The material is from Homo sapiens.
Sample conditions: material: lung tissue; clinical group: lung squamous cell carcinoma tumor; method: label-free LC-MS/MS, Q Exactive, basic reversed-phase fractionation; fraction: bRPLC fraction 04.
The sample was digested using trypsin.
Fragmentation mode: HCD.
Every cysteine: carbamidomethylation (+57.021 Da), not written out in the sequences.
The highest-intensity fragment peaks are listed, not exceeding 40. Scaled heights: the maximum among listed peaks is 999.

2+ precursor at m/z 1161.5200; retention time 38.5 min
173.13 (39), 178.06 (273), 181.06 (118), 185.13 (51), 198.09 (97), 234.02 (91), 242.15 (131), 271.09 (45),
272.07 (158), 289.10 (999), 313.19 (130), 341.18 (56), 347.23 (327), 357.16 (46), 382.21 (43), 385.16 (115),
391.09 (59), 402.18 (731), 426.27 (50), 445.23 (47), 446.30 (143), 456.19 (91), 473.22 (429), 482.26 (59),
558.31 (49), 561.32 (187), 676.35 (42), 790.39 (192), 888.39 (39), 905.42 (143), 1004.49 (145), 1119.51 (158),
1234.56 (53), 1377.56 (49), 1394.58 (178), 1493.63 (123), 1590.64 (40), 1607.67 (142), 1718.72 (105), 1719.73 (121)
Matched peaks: 347.23 is y3 | 446.30 is y4 | 561.32 is y5 | 676.35 is y6 | 790.39 is y7 | 905.42 is y8 | 1004.49 is y9 | 1119.51 is y10 | 1394.58 is y12 | 1493.63 is y13 | 1607.67 is y14 | 289.10 is b2 | 402.18 is b3 | 473.22 is b4 | 888.39 is y8-NH3 | 1377.56 is y12-NH3 | 1590.64 is y14-NH3 | 1718.72 is y15-NH3 | 271.09 is b2-H2O | 272.07 is b2-NH3 | 385.16 is b3-NH3 | 456.19 is b4-NH3 | 185.13 is internal LA | 242.15 is internal QL | 313.19 is internal QLA | 391.09 is internal CDD | 426.27 is internal QLAL | 1719.73 is y15-NH3 13C
Sequence: CQLALQNVCDDVDNDDVSLK with an M+1 precursor 80% / CQLALQ(deam)NVCDDVDNDDVSLK 5%
A deamidated peptide is hard to tell from a heavier isotope of the unmodified one.
From protein: Alpha-ketoglutarate-dependent dioxygenase FTO (FTO, Q9C0B1)
Protein positions: 338-357
Observed mass: 2321.025 Da (M+1 peak)